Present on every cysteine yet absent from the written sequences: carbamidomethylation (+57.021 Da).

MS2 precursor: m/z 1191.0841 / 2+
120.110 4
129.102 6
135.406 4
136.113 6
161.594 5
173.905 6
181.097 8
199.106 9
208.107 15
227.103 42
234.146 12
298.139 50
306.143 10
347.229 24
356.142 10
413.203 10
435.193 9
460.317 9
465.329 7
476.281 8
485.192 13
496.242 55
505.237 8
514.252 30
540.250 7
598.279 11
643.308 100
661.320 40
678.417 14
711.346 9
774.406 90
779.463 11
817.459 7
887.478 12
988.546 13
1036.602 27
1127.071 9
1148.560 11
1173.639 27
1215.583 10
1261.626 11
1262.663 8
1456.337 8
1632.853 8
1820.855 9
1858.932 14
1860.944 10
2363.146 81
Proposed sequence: QPPEAPEEELISEDEDLLLSK (probable)
PTMs: none; Mass error: +0.1 ppm; Share of listed intensity explained: 17%; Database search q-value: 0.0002; Species: Trichoplusia ni; Observed mass: 2380.154 Da
Identified fragments: 234.146 y2 | 347.229 y3 | 460.317 y4 | 817.459 y7 | 1148.560 y10 | 1632.853 y14 | 1858.932 y16 | 1127.071 y20++ | 129.102 y1-H2O | 208.107 b2-H2O | 306.143 b3-NH3 | 435.193 b4-NH3 | 505.237 b5-H2O | 1215.583 b11-H2O

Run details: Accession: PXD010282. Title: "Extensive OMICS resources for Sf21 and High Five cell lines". The study's record names Spodoptera frugiperda and Trichoplusia ni. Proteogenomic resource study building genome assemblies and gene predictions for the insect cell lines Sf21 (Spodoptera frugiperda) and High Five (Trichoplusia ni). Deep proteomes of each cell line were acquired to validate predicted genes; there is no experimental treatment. Conditions of this sample: strain: High Five; material: cells; extract: tryptic peptides, high pH reversed-phase prefractionated; method: MaxQuant Andromeda peak list, HCD FTMS. Proteins were subjected to digestion with trypsin. Where isotope peaks gave a fragment's charge, it was converted to its singly charged m/z.